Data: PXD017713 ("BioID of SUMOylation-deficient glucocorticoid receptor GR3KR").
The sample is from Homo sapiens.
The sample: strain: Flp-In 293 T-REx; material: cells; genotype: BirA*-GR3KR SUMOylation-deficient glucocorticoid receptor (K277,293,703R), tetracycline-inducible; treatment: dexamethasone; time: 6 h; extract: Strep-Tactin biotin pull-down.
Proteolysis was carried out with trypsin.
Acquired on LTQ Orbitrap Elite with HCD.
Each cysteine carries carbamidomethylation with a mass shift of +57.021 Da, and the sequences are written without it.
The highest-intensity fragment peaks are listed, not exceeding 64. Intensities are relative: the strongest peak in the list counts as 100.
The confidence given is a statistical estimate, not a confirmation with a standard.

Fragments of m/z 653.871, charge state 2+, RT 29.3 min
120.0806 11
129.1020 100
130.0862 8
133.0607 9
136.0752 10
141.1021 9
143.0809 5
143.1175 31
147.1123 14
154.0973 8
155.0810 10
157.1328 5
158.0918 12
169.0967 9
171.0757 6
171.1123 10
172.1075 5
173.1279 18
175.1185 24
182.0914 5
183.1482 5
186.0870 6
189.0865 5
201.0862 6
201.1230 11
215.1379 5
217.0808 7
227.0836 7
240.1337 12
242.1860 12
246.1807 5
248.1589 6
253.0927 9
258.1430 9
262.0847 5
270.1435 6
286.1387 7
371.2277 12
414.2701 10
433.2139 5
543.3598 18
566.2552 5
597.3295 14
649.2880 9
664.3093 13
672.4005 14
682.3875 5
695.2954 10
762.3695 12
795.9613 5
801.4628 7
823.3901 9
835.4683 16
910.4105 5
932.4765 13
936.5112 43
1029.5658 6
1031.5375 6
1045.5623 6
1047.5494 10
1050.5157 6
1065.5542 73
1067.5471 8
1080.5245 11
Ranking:
1. LKETYEALLAR 99%
Elemental formula: C59H99N15O18
Calculated monoisotopic mass: 1305.7293 Da
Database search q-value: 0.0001
Protein match: Structural maintenance of chromosomes protein 2 (SMC2, O95347)
Observed mass: 1305.727 Da
Marked peaks: 175.1185 is y1 | 543.3598 is y5 | 672.4005 is y6 | 835.4683 is y7 | 936.5112 is y8 | 1065.5542 is y9 | 597.3295 is y10^2 | 242.1860 is b2 | 371.2277 is b3 | 158.0918 is y1-NH3 | 1047.5494 is y9-H2O | 136.0752 is imm. Y